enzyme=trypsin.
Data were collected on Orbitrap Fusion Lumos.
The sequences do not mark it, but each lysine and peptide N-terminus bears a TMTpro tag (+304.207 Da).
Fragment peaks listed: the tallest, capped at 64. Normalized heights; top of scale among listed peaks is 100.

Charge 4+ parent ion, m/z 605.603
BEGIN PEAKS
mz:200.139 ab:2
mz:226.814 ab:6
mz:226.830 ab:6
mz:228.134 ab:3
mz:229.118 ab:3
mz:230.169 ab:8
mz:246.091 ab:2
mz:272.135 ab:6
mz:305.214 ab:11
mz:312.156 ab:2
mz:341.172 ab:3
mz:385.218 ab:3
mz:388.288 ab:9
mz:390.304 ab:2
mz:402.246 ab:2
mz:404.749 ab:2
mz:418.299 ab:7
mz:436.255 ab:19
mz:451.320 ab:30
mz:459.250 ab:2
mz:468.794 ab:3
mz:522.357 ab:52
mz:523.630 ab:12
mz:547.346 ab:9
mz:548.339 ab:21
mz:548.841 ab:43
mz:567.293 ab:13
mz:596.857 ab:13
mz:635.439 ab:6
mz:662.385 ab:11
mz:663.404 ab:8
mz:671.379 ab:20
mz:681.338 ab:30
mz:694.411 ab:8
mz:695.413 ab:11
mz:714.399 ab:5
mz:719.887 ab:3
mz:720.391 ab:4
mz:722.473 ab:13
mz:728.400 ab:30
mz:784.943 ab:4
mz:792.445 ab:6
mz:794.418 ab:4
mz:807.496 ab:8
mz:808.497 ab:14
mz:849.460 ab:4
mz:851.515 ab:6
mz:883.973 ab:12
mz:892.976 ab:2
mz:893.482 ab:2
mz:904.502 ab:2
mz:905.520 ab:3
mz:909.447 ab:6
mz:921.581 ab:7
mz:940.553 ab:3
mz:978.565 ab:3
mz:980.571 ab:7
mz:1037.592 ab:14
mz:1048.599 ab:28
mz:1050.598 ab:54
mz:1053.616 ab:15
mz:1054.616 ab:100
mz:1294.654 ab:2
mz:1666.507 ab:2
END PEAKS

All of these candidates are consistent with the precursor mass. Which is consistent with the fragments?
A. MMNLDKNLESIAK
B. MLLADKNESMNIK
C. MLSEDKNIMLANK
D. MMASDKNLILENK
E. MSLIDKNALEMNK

Candidate A. Tally of matched b and y ions: 15 for A, 2 for B, 2 for C, 5 for D and 2 for E.

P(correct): 99%
Peak labels: 305.21 intact tag, 436.26 b1, 451.32 y1, 522.36 y2, 567.29 b2, 635.44 y3, 671.38 b6^2+, 681.34 b3, 719.89 b7-17^2+, 720.39 b7-17^2+ 13C, 722.47 y4, 728.40 b7^2+, 784.94 b8^2+, 794.42 b4, 849.46 b9^2+, 851.52 y5, 883.97 b10-18^2+, 892.98 b10^2+, 893.48 b10^2+ 13C, 909.45 b5